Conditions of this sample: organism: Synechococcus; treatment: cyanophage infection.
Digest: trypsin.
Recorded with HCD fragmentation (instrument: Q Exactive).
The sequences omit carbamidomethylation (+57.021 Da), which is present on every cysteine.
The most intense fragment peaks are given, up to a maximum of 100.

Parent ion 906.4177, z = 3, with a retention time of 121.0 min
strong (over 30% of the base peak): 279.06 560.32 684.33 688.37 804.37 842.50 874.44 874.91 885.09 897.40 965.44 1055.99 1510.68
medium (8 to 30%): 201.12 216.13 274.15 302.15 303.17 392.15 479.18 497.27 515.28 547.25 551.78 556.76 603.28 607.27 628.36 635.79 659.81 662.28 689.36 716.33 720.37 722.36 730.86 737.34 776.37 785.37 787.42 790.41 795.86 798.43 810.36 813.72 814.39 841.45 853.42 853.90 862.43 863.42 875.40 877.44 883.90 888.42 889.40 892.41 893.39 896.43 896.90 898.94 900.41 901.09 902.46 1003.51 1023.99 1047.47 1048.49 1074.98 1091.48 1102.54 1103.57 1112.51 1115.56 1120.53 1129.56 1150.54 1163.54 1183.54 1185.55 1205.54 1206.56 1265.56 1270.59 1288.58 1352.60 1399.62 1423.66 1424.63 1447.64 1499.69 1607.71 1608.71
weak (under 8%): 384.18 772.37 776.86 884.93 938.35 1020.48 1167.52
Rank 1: M[+31.9898]DLSKPSTQANLESAFGGESM[+15.9949]ANRK
Confidence: very likely
Mods: dioxidation on M1 and oxidation on M21; Elemental formula: C110H181N33O43S2; Bond coverage: 14 of 24; Precursor neutral mass: 2716.231 Da
Ions assigned: y6+ (722.36), y9+ (965.44), y10+ (1112.51), y10++ (556.76), y11+ (1183.54), y12+ (1270.59), y12++ (635.79), y13+ (1399.62), y20++ (1055.99), y22++ (1163.54), b2+ (279.06), b3+ (392.15), b4+ (479.18), b5+ (607.27), b8+ (892.41), b9+ (1020.48), b10+ (1091.48), b11+ (1205.54), b11++ (603.28), b12++ (659.81), y15-H2O+ (1608.71), y20-CH4SO++ (1023.99), y20-NH3++ (1047.47), b8-NH3+ (875.40), b17-H2O++ (896.43), b17-NH3++ (896.90), parent-CH4SO+++ (885.09), parent-H2O+++ (900.41)